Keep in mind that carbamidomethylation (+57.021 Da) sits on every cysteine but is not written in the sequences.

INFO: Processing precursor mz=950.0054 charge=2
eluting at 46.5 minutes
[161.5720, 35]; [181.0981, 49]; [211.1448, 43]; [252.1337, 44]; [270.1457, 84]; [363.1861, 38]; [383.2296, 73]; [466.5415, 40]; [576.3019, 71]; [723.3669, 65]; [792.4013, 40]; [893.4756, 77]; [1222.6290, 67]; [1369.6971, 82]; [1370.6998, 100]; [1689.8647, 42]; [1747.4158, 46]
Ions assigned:
* 1370.6998 = y12 13C
* 270.1457 = PTA internal
* 1369.6971 = y12
* 893.4756 = y8
* 383.2296 = b4
* 576.3019 = y5
* 1222.6290 = y11
* 723.3669 = y6
* 252.1337 = PTA-H2O internal
* 211.1448 = b2
* 792.4013 = b7
* 363.1861 = y3
Putative peptide: LPTAFFDTLGIFNVSEK (very high)
Elemental formula: C90H135N19O26; Calculated monoisotopic mass: 1897.9826 Da; Matched intensity: 79%; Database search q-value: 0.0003

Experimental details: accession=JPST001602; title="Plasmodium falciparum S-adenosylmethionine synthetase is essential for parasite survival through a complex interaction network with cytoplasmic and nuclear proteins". Sample conditions: organism: Plasmodium falciparum; strain: NF54; extract: streptavidin pull-down of biotinylated proteins; method: nanoLC-MS/MS Orbitrap Exploris 480 DDA positive mode. Protein digestion was performed with trypsin. The fragmentation method was HCD.